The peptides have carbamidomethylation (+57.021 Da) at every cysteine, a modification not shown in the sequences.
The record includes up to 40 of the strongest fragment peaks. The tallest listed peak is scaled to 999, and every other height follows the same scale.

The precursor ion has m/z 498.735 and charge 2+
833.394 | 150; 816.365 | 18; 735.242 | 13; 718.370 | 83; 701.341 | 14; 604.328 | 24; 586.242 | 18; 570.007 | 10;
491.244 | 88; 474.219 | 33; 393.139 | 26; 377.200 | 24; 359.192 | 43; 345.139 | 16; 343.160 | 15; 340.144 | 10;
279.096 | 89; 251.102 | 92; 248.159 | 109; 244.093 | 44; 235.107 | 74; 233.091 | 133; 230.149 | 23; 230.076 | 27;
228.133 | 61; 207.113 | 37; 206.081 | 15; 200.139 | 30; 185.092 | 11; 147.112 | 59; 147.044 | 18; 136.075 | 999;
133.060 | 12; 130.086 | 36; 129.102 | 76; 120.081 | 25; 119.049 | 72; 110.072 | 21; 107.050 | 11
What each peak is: 147.112 y1, 248.159 y2, 491.244 y4, 604.328 y5, 718.370 y6, 833.394 y7, 279.096 b2, 393.139 b3, 129.102 y1-H2O, 130.086 y1-NH3, 230.149 y2-H2O, 359.192 y3-NH3, 474.219 y4-NH3, 701.341 y6-NH3, 816.365 y7-NH3, 251.102 a2, 200.139 int NI-CO, 228.133 int NI, 230.076 int DN, 244.093 int DQ, 343.160 int DNI, 345.139 int DQT, 136.075 Y immonium
Match: YDNIDQTK
Posterior probability: 99%
Modified residues: none | Protein: glucan 1,3-beta-glucosidase (DASC09_000600, A0AAV5QE68) | Protein positions: 213-220 | Measured neutral mass: 995.455 Da | Cleavage: one end was not made by the enzyme

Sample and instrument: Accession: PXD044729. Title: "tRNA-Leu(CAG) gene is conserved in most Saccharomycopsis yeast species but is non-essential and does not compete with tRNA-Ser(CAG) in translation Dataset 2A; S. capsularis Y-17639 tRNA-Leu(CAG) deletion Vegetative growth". The origin of the sample is Saccharomycopsis capsularis. Recorded for this sample: strain: NRRL Y-17639; genotype: tRNA-Leu(CAG) deletion; material: cells; medium: YPD agar; time: 3 days vegetative growth. Cleaved with trypsin. Instrument used: Q Exactive. Processing: isotope clusters collapsed and converted to charge 1; other peaks left as measured.